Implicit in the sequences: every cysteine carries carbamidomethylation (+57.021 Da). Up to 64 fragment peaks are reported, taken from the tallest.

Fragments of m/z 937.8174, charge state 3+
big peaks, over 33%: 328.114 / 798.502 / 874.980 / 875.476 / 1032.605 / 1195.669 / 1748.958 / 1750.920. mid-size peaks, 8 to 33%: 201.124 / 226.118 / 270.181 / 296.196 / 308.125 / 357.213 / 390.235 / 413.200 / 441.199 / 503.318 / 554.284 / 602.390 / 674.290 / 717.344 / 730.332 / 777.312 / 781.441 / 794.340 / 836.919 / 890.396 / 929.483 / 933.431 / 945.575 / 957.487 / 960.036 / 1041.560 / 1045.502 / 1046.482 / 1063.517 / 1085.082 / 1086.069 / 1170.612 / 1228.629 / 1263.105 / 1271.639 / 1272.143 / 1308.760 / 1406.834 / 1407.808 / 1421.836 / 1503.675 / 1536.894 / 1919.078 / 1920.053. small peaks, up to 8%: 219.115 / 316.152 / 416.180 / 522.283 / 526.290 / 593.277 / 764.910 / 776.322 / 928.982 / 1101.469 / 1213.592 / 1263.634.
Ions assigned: 390.235 = y3, 503.318 = y4, 602.390 = y5, 798.502 = y7, 945.575 = y8, 1032.605 = y9, 1195.669 = y10, 1308.760 = y11, 1421.836 = y12, 1536.894 = y13, 1748.958 = y15, 874.980 = y15++, 1919.078 = y17, 960.036 = y17++, 1041.560 = y18++, 1085.082 = y19++, 1170.612 = y21++, 1271.639 = y23++, 270.181 = b3, 357.213 = b4, 730.332 = b8, 1063.517 = b11, 1503.675 = b15, 1263.105 = y23-NH3++, 1045.502 = b11-H2O, 1046.482 = b11-NH3, 201.124 = internal-IS, 296.196 = internal-PVV, 308.125 = internal-SYG, 316.152 = internal-ISD, 328.114 = internal-PDD, 441.199 = internal-IPDD, 554.284 = internal-PDDLL, 717.344 = internal-PDDLLY, 875.476 = y15++ iso1, 1272.143 = y23++ iso1
Top hit: GVISDGNSYGIPDDLLYSFPVVIKDK
Match probability: 99%
Modified residues: none
Molecular formula: C129H199N29O41
Calculated monoisotopic mass: 2810.4378 Da
Precursor error: -2.7 ppm
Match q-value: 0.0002
Species: Cricetulus griseus
Measured neutral mass: 2810.430 Da
Stretches of unproven order: G1-I3, G6-N7, G10-I11, P12-D13, P20-V21, K24-K26

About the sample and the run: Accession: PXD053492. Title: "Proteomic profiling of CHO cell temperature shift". Sample organism: Cricetulus griseus. Experimental condition: strain: CHO-K1 (monoclonal antibody producing); material: cells; medium: SFM-II; treatment: temperature shift to 31 °C. The peptides result from digestion with trypsin. Spectra from Orbitrap Eclipse, fragmentation method HCD.